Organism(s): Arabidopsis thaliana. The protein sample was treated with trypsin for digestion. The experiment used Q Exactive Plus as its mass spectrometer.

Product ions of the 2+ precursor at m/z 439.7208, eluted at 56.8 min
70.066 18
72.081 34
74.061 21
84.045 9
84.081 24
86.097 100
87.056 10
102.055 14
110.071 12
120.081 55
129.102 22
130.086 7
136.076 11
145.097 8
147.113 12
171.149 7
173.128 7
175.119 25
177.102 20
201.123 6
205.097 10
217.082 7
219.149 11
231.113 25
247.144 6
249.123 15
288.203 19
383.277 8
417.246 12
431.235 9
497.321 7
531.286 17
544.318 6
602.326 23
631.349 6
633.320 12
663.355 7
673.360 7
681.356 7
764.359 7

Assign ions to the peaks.
175.119 = y1 | 288.203 = y2 | 417.246 = y3 | 531.286 = y4 | 602.326 = y5 | 102.055 = a1 | 249.123 = a2 | 84.045 = imm(E-H2O) | 86.097 = imm(L/I) | 87.056 = imm(N) | 120.081 = imm(F)

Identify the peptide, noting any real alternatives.
1. EFANELR (99%)

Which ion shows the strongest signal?
Ion imm(L/I) is the peak at m/z 86.097: the immonium ion of leucine or isoleucine.

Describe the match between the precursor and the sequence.
theoretical_mz=439.7220; error=-2.7 ppm.